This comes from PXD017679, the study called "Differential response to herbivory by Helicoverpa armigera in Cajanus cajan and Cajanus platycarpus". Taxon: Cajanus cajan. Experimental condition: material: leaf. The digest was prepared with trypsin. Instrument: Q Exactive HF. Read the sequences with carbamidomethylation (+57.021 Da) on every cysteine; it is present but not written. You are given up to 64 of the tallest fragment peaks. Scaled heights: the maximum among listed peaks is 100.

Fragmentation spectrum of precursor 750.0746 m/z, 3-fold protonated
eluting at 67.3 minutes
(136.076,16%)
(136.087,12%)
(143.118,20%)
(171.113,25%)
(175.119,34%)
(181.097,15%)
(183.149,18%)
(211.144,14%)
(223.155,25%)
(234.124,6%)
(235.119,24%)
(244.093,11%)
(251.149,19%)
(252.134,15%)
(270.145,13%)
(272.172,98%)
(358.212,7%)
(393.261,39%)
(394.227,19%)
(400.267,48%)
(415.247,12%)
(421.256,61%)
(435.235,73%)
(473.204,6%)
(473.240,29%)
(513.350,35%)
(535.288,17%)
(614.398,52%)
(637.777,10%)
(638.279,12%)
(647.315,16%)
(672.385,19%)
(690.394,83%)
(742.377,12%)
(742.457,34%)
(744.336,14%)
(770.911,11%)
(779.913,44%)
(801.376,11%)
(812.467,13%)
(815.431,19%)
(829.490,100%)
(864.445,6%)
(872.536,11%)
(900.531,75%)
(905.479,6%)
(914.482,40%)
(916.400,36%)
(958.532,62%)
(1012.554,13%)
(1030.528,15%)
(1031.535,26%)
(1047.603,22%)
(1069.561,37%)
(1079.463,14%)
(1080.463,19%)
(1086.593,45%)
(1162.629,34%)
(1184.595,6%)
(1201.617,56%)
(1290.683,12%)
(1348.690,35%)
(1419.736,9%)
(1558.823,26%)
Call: AVLHPTAPLFDQESQTLKPR (prob. 99%)
Elemental formula: C101H162N28O30; Theoretical neutral mass: 2247.2012 Da; Precursor error: +0.4 ppm; Explained intensity: 81%; Taxon: Cajanus cajan; Neutral mass: 2247.202 Da
Peak assignments:
143.118 a2
171.113 b2
175.119 y1
183.149 internal PL-CO
211.144 internal PL
223.155 internal LH-CO
235.119 internal HP
244.093 internal DQ
251.149 internal LH
252.134 internal PTA-H2O
270.145 internal PTA
272.172 y2
358.212 internal PLF
393.261 a4
394.227 b8^2
400.267 y3
415.247 y7^2
421.256 b4
473.240 internal PLFD
513.350 y4
535.288 y9-NH3^2
614.398 y5
672.385 b7-H2O
690.394 b7
742.457 y6
770.911 y13-H2O^2
779.913 y13^2
812.467 y7-NH3
815.431 y14^2
829.490 y7
872.536 a9
900.531 b9
905.479 y16-H2O^2
914.482 y16^2
958.532 y8
1047.603 b10
1069.561 y9-NH3
1086.593 y9
1162.629 b11
1184.595 y10-NH3
1201.617 y10
1290.683 b12
1348.690 y11
1419.736 b13
1558.823 y13
Probably co-isolated: RDDSVVEDYHGVNIPDPYR (3+), giving y3 435.235, y5 647.315, b7 801.376, b8 916.400, y9 1030.528, b9 1079.463